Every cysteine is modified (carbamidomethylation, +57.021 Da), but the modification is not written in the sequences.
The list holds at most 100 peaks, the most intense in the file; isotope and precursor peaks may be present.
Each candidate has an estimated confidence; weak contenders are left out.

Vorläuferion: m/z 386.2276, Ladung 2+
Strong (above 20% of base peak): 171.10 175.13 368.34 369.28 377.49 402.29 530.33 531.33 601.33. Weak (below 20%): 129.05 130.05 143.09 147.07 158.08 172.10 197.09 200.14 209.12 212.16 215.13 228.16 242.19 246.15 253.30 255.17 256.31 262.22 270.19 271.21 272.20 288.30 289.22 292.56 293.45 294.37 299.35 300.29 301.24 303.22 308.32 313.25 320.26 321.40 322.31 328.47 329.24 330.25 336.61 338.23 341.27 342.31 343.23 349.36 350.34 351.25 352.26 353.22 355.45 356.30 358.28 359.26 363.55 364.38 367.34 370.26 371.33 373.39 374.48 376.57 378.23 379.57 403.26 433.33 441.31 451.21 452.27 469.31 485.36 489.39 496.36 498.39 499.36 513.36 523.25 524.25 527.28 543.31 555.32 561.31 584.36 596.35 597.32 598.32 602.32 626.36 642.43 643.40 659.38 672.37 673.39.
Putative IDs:
- VAAQVQR (0.99)
PTMs: none; Elemental formula: C32H58N12O10; Calculated mass: 770.4399 Da; Precursor error: +1.0 ppm; Intensity explained: 56%; Backbone bonds with an ion: 6 of 6; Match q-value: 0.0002; Organism: Rattus norvegicus; Neutral mass: 770.441 Da; Stretches of unproven order: none
Fragment matches:
y1: 175.13
y2: 303.22
y3: 402.29
y4: 530.33
y5: 601.33
y5^2: 301.24
y6: 672.37
b2: 171.10
b3: 242.19
b4: 370.26
b5: 469.31
b6: 597.32
y1-17: 158.08
y5-17: 584.36
b4-18: 352.26
b5-17: 452.27
a2: 143.09
prec-18^2: 377.49
b4 iso1: 371.33
y3 iso1: 403.26
b6 iso1: 598.32
y5 iso1: 602.32
y6 iso1: 673.39

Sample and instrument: The sample analysed here came from Rattus norvegicus. Recorded for this sample: strain: Brown Norway; material: retina. The enzyme used for digestion was trypsin. Note that the instrument was LTQ Orbitrap Velos. The fragment scans are low resolution (about ±0.5 m/z).